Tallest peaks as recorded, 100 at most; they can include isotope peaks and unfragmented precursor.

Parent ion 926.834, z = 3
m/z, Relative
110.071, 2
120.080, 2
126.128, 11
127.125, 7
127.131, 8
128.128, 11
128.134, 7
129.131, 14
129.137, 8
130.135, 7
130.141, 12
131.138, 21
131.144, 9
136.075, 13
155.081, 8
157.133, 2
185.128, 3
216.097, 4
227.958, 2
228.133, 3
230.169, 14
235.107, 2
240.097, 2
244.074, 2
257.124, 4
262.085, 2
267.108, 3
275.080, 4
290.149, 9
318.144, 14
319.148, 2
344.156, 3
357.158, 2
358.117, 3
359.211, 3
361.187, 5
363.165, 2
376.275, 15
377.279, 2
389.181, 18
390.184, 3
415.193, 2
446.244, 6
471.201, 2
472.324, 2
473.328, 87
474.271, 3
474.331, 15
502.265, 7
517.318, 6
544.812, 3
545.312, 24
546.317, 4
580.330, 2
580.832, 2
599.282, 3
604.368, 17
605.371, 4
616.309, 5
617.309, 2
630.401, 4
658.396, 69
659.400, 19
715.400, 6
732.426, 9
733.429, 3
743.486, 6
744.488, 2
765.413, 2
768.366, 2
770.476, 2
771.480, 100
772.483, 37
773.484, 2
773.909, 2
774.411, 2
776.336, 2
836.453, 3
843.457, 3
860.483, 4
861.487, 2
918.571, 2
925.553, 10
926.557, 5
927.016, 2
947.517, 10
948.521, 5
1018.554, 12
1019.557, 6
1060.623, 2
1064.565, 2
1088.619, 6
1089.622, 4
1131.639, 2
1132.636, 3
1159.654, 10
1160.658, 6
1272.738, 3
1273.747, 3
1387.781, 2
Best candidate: (tmt)-ESVLIPGYALNC(cam)TIASQQMPK(tmt)
Posterior probability: 99%
Molecular formula: C117[13C]8H206N28[15N]2O36S2
Calculated mass: 2777.4862 Da
Explained intensity: 90%
Cleavages seen: 16 of 20
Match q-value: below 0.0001
Protein match: T-complex protein 1 subunit alpha (CCT1, P12613)
Location: 210-230
Species: Drosophila melanogaster
Measured neutral mass: 2777.480 Da
Order taken from the database: P6-Y8, N11-T13
Interpreted peaks: y1 = 376.275; y2 = 473.328; y3 = 604.368; y4 = 732.426; y5 = 860.483; y6 = 947.517; y7 = 1018.554; y8 = 1131.639; b1 = 359.211; b2 = 446.244; b3 = 545.312; b4 = 658.396; b5 = 771.480; b8 = 1088.619; b9 = 1159.654; b10 = 1272.738; y4-NH3 = 715.400; y5-NH3 = 843.457; a3 = 517.318; a4 = 630.401; a5 = 743.486; a8 = 1060.623; internal-PG = 155.081; internal-AL-CO = 157.133; internal-AL = 185.128; internal-SQ = 216.097; internal-LN = 228.133; internal-YA = 235.107; internal-C(cam)T-H2O = 244.074; internal-QQ = 257.124; internal-C(cam)T = 262.085; internal-NC(cam) = 275.080; internal-PGY = 318.144; internal-SQQ = 344.156; internal-QMP = 357.158; internal-PGYA = 389.181; internal-ASQQ = 415.193; internal-PGYAL = 502.265; internal-PGYALN = 616.309; Imm-Y = 136.075; cleaved tag = 230.169; reporter = 126.128; reporter = 127.125; reporter = 127.131; reporter = 128.128; reporter = 128.134; reporter = 129.131; reporter = 129.137; reporter = 130.135; reporter = 130.141; reporter = 131.138; reporter = 131.144; internal-PGY iso1 = 319.148; y1 iso1 = 377.279; internal-PGYA iso1 = 390.184; y2 iso1 = 474.331; b3 iso1 = 546.317; y3 iso1 = 605.371; internal-PGYALN iso1 = 617.309; b4 iso1 = 659.400; y4 iso1 = 733.429; a5 iso1 = 744.488; b5 iso1 = 772.483; b5 iso2 = 773.484; y5 iso1 = 861.487; y6 iso1 = 948.521; y7 iso1 = 1019.557; b8 iso1 = 1089.622; y8 iso1 = 1132.636; b9 iso1 = 1160.658; b10 iso1 = 1273.747

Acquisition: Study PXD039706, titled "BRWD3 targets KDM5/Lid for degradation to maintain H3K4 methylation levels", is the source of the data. Source species: Drosophila melanogaster. Recorded for this sample: material: embryos; time: 18-24 h after egg laying; extract: anti-HA immunoprecipitation; mixed conditions: BRWD3-HA IP and Oregon-R control IP, 3 replicates each. Cleavage enzyme: trypsin. The peptide ions were fragmented by HCD; the mass spectrometer was Orbitrap Fusion.